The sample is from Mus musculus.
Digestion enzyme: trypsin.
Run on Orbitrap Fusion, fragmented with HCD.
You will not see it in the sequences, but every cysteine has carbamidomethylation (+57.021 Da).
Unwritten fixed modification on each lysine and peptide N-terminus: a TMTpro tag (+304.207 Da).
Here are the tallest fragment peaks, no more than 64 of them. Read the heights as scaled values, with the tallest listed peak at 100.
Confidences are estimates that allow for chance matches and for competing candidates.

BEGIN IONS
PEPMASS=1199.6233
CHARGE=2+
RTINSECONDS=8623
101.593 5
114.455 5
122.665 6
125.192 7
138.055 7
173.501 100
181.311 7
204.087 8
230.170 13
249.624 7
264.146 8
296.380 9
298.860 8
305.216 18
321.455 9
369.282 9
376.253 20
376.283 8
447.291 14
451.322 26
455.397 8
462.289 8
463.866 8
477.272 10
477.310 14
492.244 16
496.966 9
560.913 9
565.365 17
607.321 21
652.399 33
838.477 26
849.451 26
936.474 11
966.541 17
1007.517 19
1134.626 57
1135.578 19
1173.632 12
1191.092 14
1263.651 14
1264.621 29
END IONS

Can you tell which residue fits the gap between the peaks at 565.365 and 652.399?
A residue mass of 87.032, that of serine (S), matches the observed gap of 87.034.

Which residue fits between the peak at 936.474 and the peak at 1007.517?
The spacing of 71.043 matches alanine (A), whose residue mass is 71.037.

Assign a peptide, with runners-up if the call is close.
AACLESAQEPAGAWSNK
ID confidence: 0.99

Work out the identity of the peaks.
y1 451.322, y2 565.365, y3 652.399, y4 838.477, y6 966.541, y8 1134.626, b1 376.253, b2 447.291, b3 607.321, b5 849.451, b6 936.474, b7 1007.517, b8 1135.578, b9 1264.621, tag ion 305.216

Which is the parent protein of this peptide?
Vigilin (Hdlbp, Q8VDJ3), residues 51 to 67.